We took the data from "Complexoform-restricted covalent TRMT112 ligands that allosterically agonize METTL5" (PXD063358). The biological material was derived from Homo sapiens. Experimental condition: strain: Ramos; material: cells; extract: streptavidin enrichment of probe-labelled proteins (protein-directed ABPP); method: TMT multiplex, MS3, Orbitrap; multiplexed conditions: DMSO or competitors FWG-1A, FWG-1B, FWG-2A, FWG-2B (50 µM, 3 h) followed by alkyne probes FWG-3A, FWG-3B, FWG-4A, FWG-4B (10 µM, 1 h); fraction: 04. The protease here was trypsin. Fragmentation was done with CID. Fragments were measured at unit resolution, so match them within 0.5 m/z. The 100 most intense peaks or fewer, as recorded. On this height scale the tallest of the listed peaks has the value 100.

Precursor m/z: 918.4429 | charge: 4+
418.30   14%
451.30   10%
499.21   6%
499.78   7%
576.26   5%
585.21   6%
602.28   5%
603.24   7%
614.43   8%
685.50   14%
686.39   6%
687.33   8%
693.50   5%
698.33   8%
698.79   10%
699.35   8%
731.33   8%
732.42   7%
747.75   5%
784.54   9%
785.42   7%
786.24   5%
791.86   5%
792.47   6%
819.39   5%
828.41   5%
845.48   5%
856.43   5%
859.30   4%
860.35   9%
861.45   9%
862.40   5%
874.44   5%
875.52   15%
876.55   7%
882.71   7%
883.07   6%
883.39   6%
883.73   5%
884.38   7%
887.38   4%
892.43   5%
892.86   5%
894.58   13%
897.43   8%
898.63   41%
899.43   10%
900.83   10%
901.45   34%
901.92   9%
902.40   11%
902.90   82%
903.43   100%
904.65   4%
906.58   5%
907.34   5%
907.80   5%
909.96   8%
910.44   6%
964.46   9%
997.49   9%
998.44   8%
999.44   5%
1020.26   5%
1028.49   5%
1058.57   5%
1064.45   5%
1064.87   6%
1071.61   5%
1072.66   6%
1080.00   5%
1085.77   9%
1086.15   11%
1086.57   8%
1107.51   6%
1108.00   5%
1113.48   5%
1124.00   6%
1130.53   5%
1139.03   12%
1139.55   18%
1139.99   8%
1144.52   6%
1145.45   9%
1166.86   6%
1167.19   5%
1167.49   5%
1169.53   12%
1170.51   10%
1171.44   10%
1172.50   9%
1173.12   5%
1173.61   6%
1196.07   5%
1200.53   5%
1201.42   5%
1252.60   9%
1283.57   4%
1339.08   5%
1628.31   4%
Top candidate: (tmtpro)-LPVAVNEQTGNGERDEM(ox)DLLGDHEENLAER
Conf.: 90%
Monoisotopic mass: 3669.7501 Da | Intensity explained: 18% | Bond coverage: 11 of 29 | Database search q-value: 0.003 | Protein: Protein PAT1 homolog 1 (PATL1, Q86TB9) | Protein positions: 60-89 | Taxon: Homo sapiens
Peak annotations: 898.63: b6 | 418.30: b1 | 685.50: b4 | 1169.53: y10 | 1139.03: b18^2+ | 1170.51: y10 iso1 | 997.49: y8 | 860.35: y7 | 784.54: b5 | 614.43: b3 | 731.33: y6 | 698.33: y12^2+ | 686.39: b4 iso1 | 499.21: y8^2+ | 602.28: y5